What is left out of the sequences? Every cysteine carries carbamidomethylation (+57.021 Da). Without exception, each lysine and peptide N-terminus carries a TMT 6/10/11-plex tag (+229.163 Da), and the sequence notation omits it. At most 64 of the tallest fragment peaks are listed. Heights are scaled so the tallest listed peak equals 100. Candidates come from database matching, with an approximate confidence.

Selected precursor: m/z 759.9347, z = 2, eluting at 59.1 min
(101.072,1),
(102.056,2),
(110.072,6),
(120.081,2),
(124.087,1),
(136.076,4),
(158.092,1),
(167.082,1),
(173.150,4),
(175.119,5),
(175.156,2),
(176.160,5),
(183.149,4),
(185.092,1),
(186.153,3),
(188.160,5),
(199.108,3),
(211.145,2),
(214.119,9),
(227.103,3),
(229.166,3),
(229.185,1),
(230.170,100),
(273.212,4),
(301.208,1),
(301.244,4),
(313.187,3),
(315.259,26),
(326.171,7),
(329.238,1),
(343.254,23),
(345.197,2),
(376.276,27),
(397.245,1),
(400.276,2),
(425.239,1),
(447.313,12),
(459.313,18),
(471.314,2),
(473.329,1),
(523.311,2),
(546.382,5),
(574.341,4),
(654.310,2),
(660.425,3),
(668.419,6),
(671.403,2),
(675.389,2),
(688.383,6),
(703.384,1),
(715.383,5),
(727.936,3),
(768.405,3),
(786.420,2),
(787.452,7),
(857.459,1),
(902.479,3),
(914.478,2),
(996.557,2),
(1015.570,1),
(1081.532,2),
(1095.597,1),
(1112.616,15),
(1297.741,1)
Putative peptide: IPLDVNDM(+15.99)K
Confidence in the match: 98%
Other candidates: none found
Mods: oxidation on M8
Elemental formula: C61[13C]8H117N13[15N]2O20S
Calculated mass: 1517.8529 Da
Intensity explained: 65%
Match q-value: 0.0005
Source protein: Cysteine desulfurase (Nfs1, Q9Z1J3)
Protein positions: 242-250
Species: Mus musculus
Measured neutral mass: 1517.855 Da
Order not fixed by the main ion series: P2-D4, V5-D7
Labelled peaks: y1 at 376.276, y2 at 523.311, b1 at 343.254, b4 at 668.419, b7 at 996.557, y2-64 at 459.313, y3-64 at 574.341, y4-64 at 688.383, y5-64 at 787.452, y6-64 at 902.479, y8-64 at 1112.616, a1 at 315.259, prec-64(2+) at 727.936, int. PLD at 326.171, int. PLDV at 425.239, int. PLDVND at 654.310, cleaved tag at 230.170

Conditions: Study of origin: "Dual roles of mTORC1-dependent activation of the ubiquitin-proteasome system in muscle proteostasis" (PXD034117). Organism of origin: Mus musculus. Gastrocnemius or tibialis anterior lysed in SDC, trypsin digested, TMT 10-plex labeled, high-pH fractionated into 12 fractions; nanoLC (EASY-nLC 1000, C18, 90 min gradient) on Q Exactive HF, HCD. Sample conditions: material: skeletal muscle. Protease used: trypsin. Acquisition instrument: Q Exactive HF.